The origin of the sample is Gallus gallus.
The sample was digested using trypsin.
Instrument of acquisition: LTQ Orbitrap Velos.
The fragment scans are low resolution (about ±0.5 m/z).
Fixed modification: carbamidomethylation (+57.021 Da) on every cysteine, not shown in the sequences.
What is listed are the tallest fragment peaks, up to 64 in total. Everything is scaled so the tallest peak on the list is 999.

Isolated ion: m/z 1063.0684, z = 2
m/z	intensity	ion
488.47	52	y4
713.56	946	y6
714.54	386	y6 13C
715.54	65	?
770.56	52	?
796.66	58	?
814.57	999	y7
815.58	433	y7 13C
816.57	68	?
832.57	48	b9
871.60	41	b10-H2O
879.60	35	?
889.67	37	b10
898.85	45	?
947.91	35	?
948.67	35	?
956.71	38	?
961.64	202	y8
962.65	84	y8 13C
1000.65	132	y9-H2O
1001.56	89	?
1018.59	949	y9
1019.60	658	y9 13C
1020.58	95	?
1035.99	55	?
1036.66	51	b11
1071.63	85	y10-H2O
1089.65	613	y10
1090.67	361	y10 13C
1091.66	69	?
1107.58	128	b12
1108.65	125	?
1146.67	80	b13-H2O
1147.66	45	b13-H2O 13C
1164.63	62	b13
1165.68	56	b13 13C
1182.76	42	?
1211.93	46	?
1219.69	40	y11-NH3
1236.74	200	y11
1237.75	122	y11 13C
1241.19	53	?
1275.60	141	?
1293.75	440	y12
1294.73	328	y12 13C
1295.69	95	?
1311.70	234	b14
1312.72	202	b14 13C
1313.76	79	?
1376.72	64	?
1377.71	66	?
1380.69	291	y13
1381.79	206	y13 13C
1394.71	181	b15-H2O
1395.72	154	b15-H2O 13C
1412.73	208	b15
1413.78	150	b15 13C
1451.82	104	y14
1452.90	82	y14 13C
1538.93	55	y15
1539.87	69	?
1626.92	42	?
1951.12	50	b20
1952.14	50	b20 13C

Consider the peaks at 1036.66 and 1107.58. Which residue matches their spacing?
Observed difference: 70.92. Matching residue: alanine (A). Residue mass: 71.04.

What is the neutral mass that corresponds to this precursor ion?
A neutral mass of 2124.122 Da follows from (m/z − 1.00728) × 2.

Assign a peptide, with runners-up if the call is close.
VLVTSSSASGFAGFTPQSILR
Posterior probability: 99%

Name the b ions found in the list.
b9, b10, b11, b12, b13, b14, b15 and b20.

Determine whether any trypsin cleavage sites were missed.
None.

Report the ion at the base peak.
m/z 814.57 represents y7, namely the last 7 residues (TPQSILR), charge 1+.

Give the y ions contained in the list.
y4, y6, y7, y8, y9, y10, y11, y12, y13, y14 and y15.